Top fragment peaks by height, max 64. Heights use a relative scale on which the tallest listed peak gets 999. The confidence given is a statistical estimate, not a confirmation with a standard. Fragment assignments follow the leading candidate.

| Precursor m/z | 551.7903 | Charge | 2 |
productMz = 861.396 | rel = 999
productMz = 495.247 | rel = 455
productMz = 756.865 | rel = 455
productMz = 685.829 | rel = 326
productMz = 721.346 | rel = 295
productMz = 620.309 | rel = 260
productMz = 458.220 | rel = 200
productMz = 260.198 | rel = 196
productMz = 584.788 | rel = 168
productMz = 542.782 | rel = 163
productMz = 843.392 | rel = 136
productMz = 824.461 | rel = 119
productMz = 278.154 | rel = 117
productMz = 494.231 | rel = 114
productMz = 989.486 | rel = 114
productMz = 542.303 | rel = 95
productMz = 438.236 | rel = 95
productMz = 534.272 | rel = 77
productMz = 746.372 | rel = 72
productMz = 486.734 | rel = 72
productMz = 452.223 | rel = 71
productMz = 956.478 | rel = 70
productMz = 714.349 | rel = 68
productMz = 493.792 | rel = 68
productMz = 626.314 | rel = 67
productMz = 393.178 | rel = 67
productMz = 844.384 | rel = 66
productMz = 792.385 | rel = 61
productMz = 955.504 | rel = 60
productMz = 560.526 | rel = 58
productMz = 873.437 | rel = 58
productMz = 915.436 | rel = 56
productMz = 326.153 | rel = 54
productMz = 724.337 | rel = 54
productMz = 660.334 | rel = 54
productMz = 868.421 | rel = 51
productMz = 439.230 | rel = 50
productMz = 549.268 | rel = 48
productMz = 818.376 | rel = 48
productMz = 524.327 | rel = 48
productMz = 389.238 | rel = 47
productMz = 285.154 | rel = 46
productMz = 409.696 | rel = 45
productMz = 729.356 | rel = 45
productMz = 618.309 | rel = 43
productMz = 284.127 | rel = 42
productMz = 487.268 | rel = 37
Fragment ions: 260.198 y(2) +IK; 389.238 y(3) +E; 618.309 y(5) +ND; 746.372 y(6) +Q; 861.396 y(7) +D; 989.486 y(8) +K; 495.247 y(8)(2+); 714.349 b(6); 843.392 b(7) +E; 956.478 b(8) +I; 844.384 y(7)-NH3; 486.734 y(8)-NH3(2+); 542.782 parent-H2O(2+)
Best match: LKDQNDEIK
Certainty: 0.99
Next best: nothing close
Modified residues: none; Molecular formula: C46H79N13O18; Calculated monoisotopic mass: 1101.5666 Da; Error: -0.5 ppm; Species: Myxococcus xanthus; Measured neutral mass: 1101.566 Da; Termini: one end was not made by the enzyme; Order not shown by the fragments: N5-D6

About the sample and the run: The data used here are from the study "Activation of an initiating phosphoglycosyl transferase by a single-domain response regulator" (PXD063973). The analysed material came from Myxococcus xanthus DK 1622. Recorded for this sample: strain: DK1622 background; material: cells. Protease for the digest: trypsin. Instrument: Orbitrap Exploris 480 (fragmentation by HCD).